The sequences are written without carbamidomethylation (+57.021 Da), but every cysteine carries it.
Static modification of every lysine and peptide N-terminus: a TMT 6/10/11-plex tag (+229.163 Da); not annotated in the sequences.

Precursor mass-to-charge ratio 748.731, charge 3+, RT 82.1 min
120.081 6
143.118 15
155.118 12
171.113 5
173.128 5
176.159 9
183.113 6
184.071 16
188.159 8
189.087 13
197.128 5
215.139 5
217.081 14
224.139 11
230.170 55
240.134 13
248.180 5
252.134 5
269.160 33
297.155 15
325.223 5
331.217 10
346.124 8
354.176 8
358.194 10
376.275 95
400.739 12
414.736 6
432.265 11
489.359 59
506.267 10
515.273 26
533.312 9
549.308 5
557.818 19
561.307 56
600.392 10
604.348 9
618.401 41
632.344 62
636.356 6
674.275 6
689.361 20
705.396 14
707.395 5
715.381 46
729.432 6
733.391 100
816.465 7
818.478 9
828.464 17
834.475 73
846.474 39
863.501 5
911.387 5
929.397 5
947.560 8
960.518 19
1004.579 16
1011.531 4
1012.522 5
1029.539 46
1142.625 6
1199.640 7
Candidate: TTEATLNS(ph)LGISEELK (confident)
Mods: phosphorylation on S8
Calculated mass: 2243.1704 Da
Protein's organism: Homo sapiens
Precursor neutral mass: 2243.171 Da
Peak annotations:
120.081 6 n/a
143.118 15 int(LG-28)
155.118 12 n/a
171.113 5 int(LG)
173.128 5 n/a
176.159 9 n/a
183.113 6 n/a
184.071 16 n/a
188.159 8 n/a
189.087 13 int(SE-28)
197.128 5 int(TL-18)
215.139 5 int(TL)
217.081 14 int(SE)
224.139 11 n/a
230.170 55 intact tag
240.134 13 n/a
248.180 5 n/a
252.134 5 n/a
269.160 33 n/a
297.155 15 n/a
325.223 5 n/a
331.217 10 b1
346.124 8 int(SEE)
354.176 8 n/a
358.194 10 n/a
376.275 95 y1
400.739 12 n/a
414.736 6 n/a
432.265 11 b2
489.359 59 y2
506.267 10 n/a
515.273 26 n/a
533.312 9 a3
549.308 5 n/a
557.818 19 n/a
561.307 56 b3
600.392 10 y3-18
604.348 9 a4
618.401 41 y3
632.344 62 b4
636.356 6 n/a
674.275 6 n/a
689.361 20 n/a
705.396 14 a5
707.395 5 n/a
715.381 46 b5-18
729.432 6 y4-18
733.391 100 b5
816.465 7 y5-18
818.478 9 a6
828.464 17 b6-18
834.475 73 y5
846.474 39 b6
863.501 5 n/a
911.387 5 n/a
929.397 5 n/a
947.560 8 y6
960.518 19 b7
1004.579 16 y7
1011.531 4 n/a
1012.522 5 n/a
1029.539 46 b8-98
1142.625 6 b9-98
1199.640 7 b10-98

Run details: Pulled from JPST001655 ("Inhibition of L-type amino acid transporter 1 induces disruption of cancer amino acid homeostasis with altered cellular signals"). The sample comes from Homo sapiens. The sample was digested using trypsin. Instrument | Q Exactive.